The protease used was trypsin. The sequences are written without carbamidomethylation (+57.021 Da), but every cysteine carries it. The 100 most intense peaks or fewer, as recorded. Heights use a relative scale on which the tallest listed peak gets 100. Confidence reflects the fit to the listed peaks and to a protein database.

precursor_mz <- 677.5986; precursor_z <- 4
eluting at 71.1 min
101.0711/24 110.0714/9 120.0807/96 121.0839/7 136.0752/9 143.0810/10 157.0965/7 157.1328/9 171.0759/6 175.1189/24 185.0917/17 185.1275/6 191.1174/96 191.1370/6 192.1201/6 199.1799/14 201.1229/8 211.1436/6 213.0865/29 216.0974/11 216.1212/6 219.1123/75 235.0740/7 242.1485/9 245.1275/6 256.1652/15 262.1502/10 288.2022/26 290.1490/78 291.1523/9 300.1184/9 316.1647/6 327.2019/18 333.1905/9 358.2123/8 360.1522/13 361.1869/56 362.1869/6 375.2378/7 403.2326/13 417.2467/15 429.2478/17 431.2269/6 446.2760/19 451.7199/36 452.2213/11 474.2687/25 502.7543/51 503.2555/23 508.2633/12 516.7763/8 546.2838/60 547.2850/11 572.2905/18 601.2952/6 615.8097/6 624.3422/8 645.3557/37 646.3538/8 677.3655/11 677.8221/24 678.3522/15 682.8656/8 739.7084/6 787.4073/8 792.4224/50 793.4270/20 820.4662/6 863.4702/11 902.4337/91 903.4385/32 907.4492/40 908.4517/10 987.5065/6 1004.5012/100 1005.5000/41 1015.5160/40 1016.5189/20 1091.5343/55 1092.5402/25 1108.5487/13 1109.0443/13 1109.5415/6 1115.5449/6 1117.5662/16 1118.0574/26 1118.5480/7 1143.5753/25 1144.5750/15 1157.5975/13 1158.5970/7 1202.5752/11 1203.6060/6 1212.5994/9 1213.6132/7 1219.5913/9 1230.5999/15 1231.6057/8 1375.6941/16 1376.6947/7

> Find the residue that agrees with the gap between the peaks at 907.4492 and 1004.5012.
The residue matching the gap of 97.0520 is proline (P), residue mass 97.0528.

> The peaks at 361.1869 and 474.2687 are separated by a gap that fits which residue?
The observed gap, 113.0818, agrees with the residue mass of leucine or isoleucine (L/I), 113.0841.

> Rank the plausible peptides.
AFAALPSSRPVYDIQSPDFVEELR, probability 99%

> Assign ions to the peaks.
immonium Q = 101.0711, immonium F = 120.0807, immonium F iso1 = 121.0839, immonium Y = 136.0752, AA internal = 143.0810, PS-CO internal = 157.0965, AL-CO internal = 157.1328, y1 = 175.1189, PS internal = 185.0917, AL internal = 185.1275, a2 = 191.1174, a2 iso1 = 192.1201, LP internal = 211.1436, PD internal = 213.0865, QS internal = 216.0974, b2 = 219.1123, IQ internal = 242.1485, AAL internal = 256.1652, y2 = 288.2022, b3 = 290.1490, b3 iso1 = 291.1523, SPD internal = 300.1184, a4 = 333.1905, PDF internal = 360.1522, b4 = 361.1869, b4 iso1 = 362.1869, FAAL internal = 403.2326, y3 = 417.2467, a5 = 446.2760, b5 = 474.2687, y8²⁺ = 502.7543, y8²⁺ iso1 = 503.2555, y4 = 546.2838, y4 iso1 = 547.2850, y10-H2O²⁺ = 601.2952, PSSRPV internal = 624.3422, y5 = 645.3557, y5 iso1 = 646.3538, y6 = 792.4224, y6 iso1 = 793.4270, y7 = 907.4492, y7 iso1 = 908.4517, y8 = 1004.5012, y8 iso1 = 1005.5000, y9 = 1091.5343, y9 iso1 = 1092.5402, y19-H2O²⁺ = 1108.5487, y19-H2O²⁺ iso1 = 1109.0443, y19-H2O²⁺ iso2 = 1109.5415, y10-NH3 = 1202.5752, y10 = 1219.5913, b13 = 1375.6941, b13 iso1 = 1376.6947

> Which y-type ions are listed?
y1, y2, y3, y4, y5, y6, y7, y8, y9 and y10.

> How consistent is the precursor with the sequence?
The deviation from the calculated m/z of 677.5986 is 0.0 ppm.